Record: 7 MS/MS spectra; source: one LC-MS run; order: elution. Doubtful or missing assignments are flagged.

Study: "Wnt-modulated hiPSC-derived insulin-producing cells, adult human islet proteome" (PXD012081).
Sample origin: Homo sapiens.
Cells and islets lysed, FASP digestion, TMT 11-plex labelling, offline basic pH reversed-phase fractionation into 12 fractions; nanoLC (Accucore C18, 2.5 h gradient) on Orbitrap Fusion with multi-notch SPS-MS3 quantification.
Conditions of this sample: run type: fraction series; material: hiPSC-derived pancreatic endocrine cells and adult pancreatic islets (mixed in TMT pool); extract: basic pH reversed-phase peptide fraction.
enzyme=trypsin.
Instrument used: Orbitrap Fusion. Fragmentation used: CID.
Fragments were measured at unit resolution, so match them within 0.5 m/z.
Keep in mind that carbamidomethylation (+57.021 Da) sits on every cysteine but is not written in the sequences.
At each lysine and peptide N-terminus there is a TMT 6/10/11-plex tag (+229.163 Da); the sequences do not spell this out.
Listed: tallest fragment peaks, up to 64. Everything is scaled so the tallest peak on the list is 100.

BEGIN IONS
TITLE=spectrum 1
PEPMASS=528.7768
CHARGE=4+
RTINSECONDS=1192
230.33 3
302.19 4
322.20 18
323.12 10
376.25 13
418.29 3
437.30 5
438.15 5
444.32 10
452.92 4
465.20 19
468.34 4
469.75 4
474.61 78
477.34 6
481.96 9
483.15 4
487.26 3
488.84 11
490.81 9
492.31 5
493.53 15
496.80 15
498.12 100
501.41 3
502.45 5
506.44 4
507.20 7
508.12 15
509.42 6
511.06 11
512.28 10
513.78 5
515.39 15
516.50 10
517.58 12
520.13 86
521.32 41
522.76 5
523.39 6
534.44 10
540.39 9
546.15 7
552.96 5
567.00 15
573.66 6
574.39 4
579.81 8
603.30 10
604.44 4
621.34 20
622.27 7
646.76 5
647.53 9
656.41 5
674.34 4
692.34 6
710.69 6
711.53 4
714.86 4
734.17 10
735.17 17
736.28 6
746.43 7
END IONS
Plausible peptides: {"GLQCLHGHCQASGTK": "high, 99%"}
Modified residues: only the fixed ones
Chemical formula: C82[13C]8H148N26[15N]2O26S2
Calculated mass: 2111.0770 Da
Precursor error: +0.5 ppm
Peak labels: 376.25 y1 +K, 477.34 y2 +T, 534.44 y3 +G, 621.34 y4 +S, 692.34 y5 +A, 490.81 y7^2 +CQ, 656.41 y10^2 +HGH, 567.00 b8^2, 474.61 b10^3 +CQ, 498.12 b7^2 or b11^3, 622.27 y4 M+1

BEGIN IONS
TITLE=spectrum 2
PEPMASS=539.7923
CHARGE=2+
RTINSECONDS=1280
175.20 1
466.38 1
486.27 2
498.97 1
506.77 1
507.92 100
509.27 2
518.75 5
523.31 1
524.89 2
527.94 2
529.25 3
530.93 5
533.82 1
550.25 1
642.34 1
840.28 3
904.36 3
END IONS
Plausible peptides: {"AVELM[Oxidation]DR": "fairly high, 90%"}
Modified residues: oxidation on M5
Chemical formula: C42[13C]4H80N11[15N]O15S
Calculated mass: 1077.5691 Da
Precursor error: +0.8 ppm
Peak labels: 529.25 b3 +AVE, 642.34 b4 +L, 904.36 b6 +M[Oxidation]D, 530.93 p-H2O^2

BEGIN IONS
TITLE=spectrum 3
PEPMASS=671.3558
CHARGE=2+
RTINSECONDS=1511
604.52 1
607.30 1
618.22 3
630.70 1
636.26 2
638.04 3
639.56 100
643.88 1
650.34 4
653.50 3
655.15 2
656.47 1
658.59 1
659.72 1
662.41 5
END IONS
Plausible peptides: {"SLM[Oxidation]ATSPAYR": "low, 60%"}
Peak labels: 662.41 p-H2O^2

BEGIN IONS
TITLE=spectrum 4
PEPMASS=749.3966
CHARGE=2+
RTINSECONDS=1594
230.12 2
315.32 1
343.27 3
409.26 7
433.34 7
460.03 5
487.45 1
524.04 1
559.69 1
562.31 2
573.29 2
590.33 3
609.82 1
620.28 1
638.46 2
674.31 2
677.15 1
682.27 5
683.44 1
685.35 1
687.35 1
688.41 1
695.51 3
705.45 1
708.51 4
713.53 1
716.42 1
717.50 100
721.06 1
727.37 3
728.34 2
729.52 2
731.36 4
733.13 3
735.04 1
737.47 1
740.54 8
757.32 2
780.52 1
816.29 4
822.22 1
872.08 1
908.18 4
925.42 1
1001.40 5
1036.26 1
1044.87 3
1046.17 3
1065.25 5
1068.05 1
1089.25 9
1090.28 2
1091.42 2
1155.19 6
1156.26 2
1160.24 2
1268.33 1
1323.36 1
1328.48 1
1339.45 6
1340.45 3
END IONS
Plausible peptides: {"LTETM[Oxidation]EDGK": "fairly high, 90%"}
Modified residues: oxidation on M5
Chemical formula: C57[13C]8H110N12[15N]2O23S
Calculated mass: 1496.7798 Da
Precursor error: -0.8 ppm
Peak labels: 433.34 y2 +GK, 343.27 b1 +L, 1065.25 b7, 908.18 y6-NH3, 740.54 p-H2O^2

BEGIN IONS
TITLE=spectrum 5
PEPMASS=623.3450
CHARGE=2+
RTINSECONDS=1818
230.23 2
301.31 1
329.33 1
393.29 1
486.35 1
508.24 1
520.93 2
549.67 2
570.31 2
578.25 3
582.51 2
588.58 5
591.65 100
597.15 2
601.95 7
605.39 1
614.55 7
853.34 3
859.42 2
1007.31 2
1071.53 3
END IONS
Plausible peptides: {"VLM[Oxidation]GNVPDR": "fairly high, 90%"}
Modified residues: oxidation on M3
Chemical formula: C50[13C]4H93N14[15N]O16S
Calculated mass: 1244.6750 Da
Precursor error: +0.4 ppm
Peak labels: 859.42 b6, 1071.53 b8 +PD, 614.55 p-H2O^2

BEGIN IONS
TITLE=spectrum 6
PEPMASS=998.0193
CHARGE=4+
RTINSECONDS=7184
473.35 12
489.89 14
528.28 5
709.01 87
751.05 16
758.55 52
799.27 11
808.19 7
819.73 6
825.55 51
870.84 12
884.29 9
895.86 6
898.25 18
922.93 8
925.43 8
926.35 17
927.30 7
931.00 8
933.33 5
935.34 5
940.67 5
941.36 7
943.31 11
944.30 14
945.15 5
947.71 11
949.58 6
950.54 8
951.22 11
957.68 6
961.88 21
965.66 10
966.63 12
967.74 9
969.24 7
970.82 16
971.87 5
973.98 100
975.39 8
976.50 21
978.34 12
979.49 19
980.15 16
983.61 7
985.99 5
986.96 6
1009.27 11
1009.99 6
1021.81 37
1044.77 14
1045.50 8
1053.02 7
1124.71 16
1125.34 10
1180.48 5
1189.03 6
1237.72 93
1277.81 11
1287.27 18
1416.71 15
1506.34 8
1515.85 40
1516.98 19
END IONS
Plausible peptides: {"KLYDYCDVPQCAAPSFDCGKPQVEPK": "high, 98%"}
Modified residues: only the fixed ones
Chemical formula: C166[13C]16H282N38[15N]4O51S3
Calculated mass: 3988.0344 Da
Precursor error: +3.4 ppm
Peak labels: 473.35 y2 +PK, 926.35 y6, 751.05 y9^2 +CGK, 925.43 y12^2 +SFD, 973.98 y13^2 +P, 1125.34 y16^2 +CAA, 1189.03 y17^2 +Q, 1237.72 y18^2 +P, 825.55 y18^3, 1287.27 y19^2 +V, 1506.34 y22^2 +YCD, 489.89 b4^2, 1416.71 b7 +YCD, 709.01 b7^2, 1515.85 b8 +V, 758.55 b8^2, 870.84 b10^2 +PQ, 951.22 b11^2 +C, 1021.81 b13^2 or b20^3, 927.30 y6 M+1, 1516.98 b8 M+1

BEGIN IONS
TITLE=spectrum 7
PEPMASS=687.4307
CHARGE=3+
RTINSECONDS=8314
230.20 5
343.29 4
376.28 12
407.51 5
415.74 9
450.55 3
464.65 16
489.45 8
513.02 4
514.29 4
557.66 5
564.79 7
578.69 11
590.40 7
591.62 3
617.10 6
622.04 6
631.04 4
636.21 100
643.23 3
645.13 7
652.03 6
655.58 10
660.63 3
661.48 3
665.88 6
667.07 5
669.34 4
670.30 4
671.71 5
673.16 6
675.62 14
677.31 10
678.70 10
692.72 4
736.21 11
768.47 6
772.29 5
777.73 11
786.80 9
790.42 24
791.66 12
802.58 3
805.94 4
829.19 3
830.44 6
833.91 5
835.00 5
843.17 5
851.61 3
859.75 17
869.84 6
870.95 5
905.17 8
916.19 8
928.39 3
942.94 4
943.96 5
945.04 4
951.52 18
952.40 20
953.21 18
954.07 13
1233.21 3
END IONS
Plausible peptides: {"IIKNPMDLSTIK": "high, 99%"}
Modified residues: only the fixed ones
Chemical formula: C85[13C]12H169N18[15N]3O24S
Calculated mass: 2059.2684 Da
Precursor error: +0.9 ppm
Peak labels: 376.28 y1 +K, 489.45 y2 +I, 590.40 y3 +T, 677.31 y4 +S, 790.42 y5 +L, 859.75 y11^2, 343.29 b1 +I, 464.65 b4^2 +IKN, 578.69 b6^2 +PM, 636.21 b7^2 +D, 736.21 b9^2 +LS, 786.80 b10^2 +T, 843.17 b11^2 +I